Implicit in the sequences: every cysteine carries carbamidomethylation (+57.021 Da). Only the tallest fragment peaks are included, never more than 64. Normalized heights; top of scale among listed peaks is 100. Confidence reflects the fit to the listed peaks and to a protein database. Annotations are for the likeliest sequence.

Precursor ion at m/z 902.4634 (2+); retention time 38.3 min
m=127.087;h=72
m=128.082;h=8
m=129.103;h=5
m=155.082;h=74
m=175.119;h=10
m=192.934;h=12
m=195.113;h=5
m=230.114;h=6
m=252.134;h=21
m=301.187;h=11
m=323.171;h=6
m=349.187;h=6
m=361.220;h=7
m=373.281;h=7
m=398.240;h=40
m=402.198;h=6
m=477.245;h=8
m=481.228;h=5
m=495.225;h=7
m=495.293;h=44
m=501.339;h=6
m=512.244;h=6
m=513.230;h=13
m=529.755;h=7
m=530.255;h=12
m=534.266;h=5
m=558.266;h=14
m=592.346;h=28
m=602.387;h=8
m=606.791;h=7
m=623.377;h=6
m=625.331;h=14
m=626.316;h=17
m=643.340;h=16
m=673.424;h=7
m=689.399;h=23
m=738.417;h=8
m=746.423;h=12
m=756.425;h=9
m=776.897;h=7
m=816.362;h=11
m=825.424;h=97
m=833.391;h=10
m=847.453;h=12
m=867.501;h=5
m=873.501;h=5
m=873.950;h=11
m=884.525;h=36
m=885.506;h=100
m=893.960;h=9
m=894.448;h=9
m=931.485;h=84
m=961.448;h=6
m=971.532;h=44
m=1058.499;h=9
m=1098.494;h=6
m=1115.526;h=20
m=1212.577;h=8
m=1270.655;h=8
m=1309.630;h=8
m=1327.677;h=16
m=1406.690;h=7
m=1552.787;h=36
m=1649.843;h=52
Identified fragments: y3 (301.19), y4 (398.24), y5 (495.29), y6 (592.35), y7 (689.40), y8 (746.42), y10 (971.53), y13 (1270.66), y14 (1327.68), y16 (1552.79), y16++ (776.90), y17 (1649.84), y17++ (825.42), y18++ (873.95), b2 (155.08), b3 (252.13), b4 (349.19), b5 (477.25), b6 (534.27), b9 (833.39), b11 (1058.50), b12 (1115.53), b13 (1212.58), b14 (1309.63), b15 (1406.69), y1-H2O (129.10), b9-NH3 (816.36), b12-NH3 (1098.49), a2 (127.09), internal PP (195.11), internal PPQ (323.17)
Matches:
1. GPPPQGGNQPQGPPPPPGK, near certain, 99%
Mods: none
Elemental formula: C80H122N24O24
Precursor error: +3.3 ppm
Bonds covered: 13 of 18
Neutral mass: 1802.912 Da
Order taken from the database: G7-Q9, P10-Q11, P17-K19

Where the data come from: Taxonomy: Homo sapiens. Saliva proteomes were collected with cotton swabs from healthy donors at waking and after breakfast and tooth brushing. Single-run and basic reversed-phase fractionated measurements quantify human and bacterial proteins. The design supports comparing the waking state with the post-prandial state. The data were collected using HCD fragmentation.